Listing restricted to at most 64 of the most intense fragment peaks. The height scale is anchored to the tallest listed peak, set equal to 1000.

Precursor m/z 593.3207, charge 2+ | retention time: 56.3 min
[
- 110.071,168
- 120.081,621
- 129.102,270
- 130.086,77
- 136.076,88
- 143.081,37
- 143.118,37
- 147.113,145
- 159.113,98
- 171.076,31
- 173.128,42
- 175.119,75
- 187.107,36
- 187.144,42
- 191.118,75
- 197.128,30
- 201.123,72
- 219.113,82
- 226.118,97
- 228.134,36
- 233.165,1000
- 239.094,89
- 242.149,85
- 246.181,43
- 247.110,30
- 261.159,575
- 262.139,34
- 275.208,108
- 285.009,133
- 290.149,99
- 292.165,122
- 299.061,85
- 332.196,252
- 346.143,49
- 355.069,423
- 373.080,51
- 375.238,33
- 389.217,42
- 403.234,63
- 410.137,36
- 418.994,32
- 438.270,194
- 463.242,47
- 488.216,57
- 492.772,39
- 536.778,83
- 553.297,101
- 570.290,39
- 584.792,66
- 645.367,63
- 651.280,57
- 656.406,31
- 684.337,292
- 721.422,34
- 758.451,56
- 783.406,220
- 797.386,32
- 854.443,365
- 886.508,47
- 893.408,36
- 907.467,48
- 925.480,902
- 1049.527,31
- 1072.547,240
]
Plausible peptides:
1. IFAAVMDYKK (confidence 0.99)
Formula: C56H88N12O14S
Theoretical neutral mass: 1184.6264 Da
Precursor mass error: +0.4 ppm
Cleavages seen: 9 of 9
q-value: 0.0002
Protein match: Elongation factor 2 (A0A0F7SHF5)
Residues: 276-285
Organism: Phaffia rhodozyma
Observed mass: 1184.627 Da
Order taken from the database: none
Explained peaks: 233.165 a2; 925.480 y8; 120.081 immonium F; 261.159 b2; 854.443 y7; 684.337 y5; 129.102 y1-H2O; 332.196 b3; 1072.547 y9; 783.406 y6; 438.270 y3; 147.113 y1; 292.165 int. YK; 275.208 y2; 553.297 y4; 290.149 int. FAA; 136.076 immonium Y; 242.149 int. AAV; 536.778 y9 2+; 219.113 int. FA; 130.086 y1-NH3; 191.118 int. FA-CO; 403.234 b4; 346.143 int. VMD; 907.467 y8-H2O; 463.242 y8 2+; 389.217 int. FAAV; 143.081 int. AA; 410.137 int. MDY; 375.238 a4

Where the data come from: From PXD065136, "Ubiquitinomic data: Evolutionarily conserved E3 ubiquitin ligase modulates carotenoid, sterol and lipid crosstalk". The sample was sourced from Phaffia rhodozyma. The sample: strain: CBS 6938; material: cells; time: 12 h culture; extract: K-ε-GG ubiquitin remnant peptide enrichment. Protein digestion was performed with trypsin. Measured on Q Exactive HF-X (HCD).